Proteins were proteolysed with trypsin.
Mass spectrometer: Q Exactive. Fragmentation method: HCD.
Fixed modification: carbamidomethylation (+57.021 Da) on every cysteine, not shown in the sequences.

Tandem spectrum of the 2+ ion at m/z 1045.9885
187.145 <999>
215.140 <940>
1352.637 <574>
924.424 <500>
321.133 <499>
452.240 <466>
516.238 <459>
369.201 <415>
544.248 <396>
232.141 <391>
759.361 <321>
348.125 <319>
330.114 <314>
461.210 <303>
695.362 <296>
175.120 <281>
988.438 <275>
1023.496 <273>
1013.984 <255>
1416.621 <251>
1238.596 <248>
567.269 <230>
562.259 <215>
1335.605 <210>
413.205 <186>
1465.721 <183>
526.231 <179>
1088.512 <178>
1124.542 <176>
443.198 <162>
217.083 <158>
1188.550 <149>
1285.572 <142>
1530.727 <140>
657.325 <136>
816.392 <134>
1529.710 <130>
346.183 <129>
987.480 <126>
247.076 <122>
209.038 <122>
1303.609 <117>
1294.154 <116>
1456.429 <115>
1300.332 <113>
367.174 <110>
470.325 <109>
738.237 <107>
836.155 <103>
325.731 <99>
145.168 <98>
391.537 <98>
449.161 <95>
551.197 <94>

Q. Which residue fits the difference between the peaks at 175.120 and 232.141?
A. Here the gap is 57.021, a match for glycine (G) with its residue mass of 57.021.

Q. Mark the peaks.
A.
ion	m/z
y1+ +R	175.12
y2+ +G	232.14
y3+ +H	369.20
y4+ +M(ox)	516.24
y6+ +KD	759.36
y8+ +ND	988.44
y9++ +V	544.25
y10+ +T	1188.55
y12+ +NN	1416.62
y13+ +I	1529.71
b2+ +TL	215.14
b3+ +M	346.18
b4+ +D	461.21
b5+ +T	562.26
y4-CH4SO+	452.24
y5-CH4SO+	567.27
y6-CH4SO+	695.36
y9-CH4SO+	1023.50
y11-CH4SO+	1238.60
y11-NH3+	1285.57
y12-CH4SO+	1352.64
y13-CH4SO+	1465.72
b4-H2O+	443.20
b6-H2O+	657.33
a2+	187.15
parent-CH4SO++	1013.98
internal-DT	217.08
internal-MD	247.08
internal-MDT-H2O	330.11
internal-MDT	348.13

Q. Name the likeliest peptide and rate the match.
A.
#1 TLMDTINNTVNDKDM(ox)HGR [confident]

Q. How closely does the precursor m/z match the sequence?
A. Calculation gives m/z 1045.9833, hence an error of +5.0 ppm.

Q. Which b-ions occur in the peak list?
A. b2, b3, b4 and b5.

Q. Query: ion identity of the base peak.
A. m/z 187.145 represents a2+, namely the first 2 residues (TL), charge 1+, minus CO.

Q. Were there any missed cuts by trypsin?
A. 1 skipped, after K13.